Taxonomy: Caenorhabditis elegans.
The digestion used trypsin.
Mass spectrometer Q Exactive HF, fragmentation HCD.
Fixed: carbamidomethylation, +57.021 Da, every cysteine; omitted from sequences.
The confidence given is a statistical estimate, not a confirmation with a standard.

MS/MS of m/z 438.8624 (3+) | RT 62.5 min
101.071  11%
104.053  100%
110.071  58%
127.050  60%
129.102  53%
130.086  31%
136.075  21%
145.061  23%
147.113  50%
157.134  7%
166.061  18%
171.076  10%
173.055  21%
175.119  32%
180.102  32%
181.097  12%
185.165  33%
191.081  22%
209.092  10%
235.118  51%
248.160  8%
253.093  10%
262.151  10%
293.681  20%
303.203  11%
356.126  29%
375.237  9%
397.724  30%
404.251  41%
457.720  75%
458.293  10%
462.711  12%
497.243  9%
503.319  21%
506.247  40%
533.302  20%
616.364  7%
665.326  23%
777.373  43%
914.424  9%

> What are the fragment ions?
175.119 y1+ +R
262.151 y2+ +S
375.237 y3+ +L
533.302 y5+ +GT
777.373 y7+ +DE
914.424 y8+ +H
457.720 y8++
506.247 y9++ +P
173.055 b2+ +GD
497.243 y9-H2O++
145.061 a2+
235.118 PH internal
253.093 HD internal
104.053 Imm-M
110.071 Imm-H

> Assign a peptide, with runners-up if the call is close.
GDMPHDEGTLSR
How sure: high

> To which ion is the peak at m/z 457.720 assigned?
m/z: 457.720 | Ion: y8++ | Description: the last 8 residues (HDEGTLSR), charge 2+

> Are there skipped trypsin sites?
None were missed.

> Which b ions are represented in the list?
b2.

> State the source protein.
Calponin-like protein OV9M (clik-1, Q23050), residues 275 to 286.